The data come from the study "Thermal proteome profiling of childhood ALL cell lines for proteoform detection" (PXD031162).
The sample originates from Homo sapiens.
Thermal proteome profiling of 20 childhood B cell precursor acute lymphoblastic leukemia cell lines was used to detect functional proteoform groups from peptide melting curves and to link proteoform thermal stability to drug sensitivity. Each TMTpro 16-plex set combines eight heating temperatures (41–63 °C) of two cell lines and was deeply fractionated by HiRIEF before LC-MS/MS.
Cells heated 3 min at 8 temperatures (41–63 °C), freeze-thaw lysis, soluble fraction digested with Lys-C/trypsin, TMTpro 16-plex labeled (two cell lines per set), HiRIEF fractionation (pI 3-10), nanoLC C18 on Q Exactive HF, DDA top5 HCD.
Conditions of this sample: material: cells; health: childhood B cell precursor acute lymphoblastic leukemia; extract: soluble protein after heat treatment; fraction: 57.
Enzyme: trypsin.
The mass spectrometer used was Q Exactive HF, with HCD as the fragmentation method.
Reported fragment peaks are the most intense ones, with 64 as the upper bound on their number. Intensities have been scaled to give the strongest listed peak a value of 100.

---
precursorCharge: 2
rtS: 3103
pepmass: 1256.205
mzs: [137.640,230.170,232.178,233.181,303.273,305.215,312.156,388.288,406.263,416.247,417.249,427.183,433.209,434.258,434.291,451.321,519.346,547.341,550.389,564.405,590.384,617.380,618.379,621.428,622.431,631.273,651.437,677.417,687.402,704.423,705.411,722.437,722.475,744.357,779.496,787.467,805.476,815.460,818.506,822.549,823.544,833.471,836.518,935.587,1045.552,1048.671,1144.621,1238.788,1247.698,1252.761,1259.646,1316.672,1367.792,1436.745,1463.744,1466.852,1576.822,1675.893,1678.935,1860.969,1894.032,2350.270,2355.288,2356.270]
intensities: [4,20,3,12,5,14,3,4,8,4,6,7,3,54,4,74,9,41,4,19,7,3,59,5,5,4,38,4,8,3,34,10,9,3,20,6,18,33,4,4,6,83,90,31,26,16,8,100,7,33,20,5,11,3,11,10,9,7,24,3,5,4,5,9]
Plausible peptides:
- (tmtpro)-ELASQPDVDGFLVGGASLK(tmtpro) | high, 99%
Monoisotopic mass: 2510.3877 Da
Cleavages seen: 17 of 18
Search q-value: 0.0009
Source protein: Triosephosphate isomerase (TPI1, P60174)
Location: 220-238
Taxon: Homo sapiens
Measured neutral mass: 2510.395 Da
Peak annotations: 836.52: y6 | 833.47: b5 | 451.32: y1 | 618.38: b3 | 434.26: b1 | 547.34: b2 | 651.44: y3 | 705.41: b4 | 1252.76: y10 | 815.46: b5-H2O | 935.59: y7 | 1045.55: b7 | 1678.94: y14 | 779.50: y5 | 1259.65: b9 | 564.41: y2 | 805.48: a5 | 1048.67: y8 | 305.22: whole tag | 1463.74: b11 | 1367.79: y11 | 1466.85: y12 | 1576.82: b12 | 722.48: y4 | 519.35: a2 | 687.40: b4-H2O | 406.26: a1 | 1144.62: b8 | 590.38: a3 | 1675.89: b13 | 427.18: internal-PDVD | 1247.70: precursor-NH3 2+ | 417.25: internal-GFLV | 1894.03: y16 | 1316.67: b10 | 818.51: y6-H2O | 631.27: internal-PDVDGF | 434.29: y1-NH3 | 677.42: a4 | 433.21: internal-DGFL | 1860.97: b16 | 312.16: internal-PDV